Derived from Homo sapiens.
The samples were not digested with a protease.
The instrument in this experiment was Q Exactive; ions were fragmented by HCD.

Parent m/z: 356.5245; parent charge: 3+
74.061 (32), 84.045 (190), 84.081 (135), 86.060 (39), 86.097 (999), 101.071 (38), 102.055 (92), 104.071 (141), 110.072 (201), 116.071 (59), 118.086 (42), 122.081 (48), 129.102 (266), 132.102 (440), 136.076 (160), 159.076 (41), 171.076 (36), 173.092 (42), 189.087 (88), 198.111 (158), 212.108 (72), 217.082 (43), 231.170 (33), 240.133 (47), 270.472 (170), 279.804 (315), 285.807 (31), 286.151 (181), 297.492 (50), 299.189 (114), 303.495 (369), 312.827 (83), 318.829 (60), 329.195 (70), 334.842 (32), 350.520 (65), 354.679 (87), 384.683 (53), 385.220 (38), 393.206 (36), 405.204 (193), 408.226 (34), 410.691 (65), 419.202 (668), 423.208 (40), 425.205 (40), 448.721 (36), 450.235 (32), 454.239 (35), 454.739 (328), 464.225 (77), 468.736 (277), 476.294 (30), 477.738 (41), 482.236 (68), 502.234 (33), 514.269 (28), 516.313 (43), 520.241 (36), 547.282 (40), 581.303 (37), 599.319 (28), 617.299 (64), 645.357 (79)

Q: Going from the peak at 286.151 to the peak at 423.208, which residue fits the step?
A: Here the gap is 137.057, a match for histidine (H) with its residue mass of 137.059.

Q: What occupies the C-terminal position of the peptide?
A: L/I (leucine or isoleucine).

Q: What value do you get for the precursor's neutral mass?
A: It is 1066.552 Da, since (m/z − 1.00728) × 3 gives that value.

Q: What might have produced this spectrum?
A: REHEREVL
Match probability: 85%
Other candidates: REHEREVI 15%

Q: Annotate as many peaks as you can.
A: imm. E-H2O at 84.045; imm. L/I at 86.097; imm. E at 102.055; imm. H at 110.072; y1 at 132.102; b3²⁺ at 212.108; y2 at 231.170; b2 at 286.151; prec-H2O³⁺ at 350.520; b5²⁺ at 354.679; int. REV at 385.220; b3-H2O at 405.204; b6-NH3²⁺ at 410.691; b6²⁺ at 419.202; b3 at 423.208; b7²⁺ at 468.736; y4 at 516.313; y5 at 645.357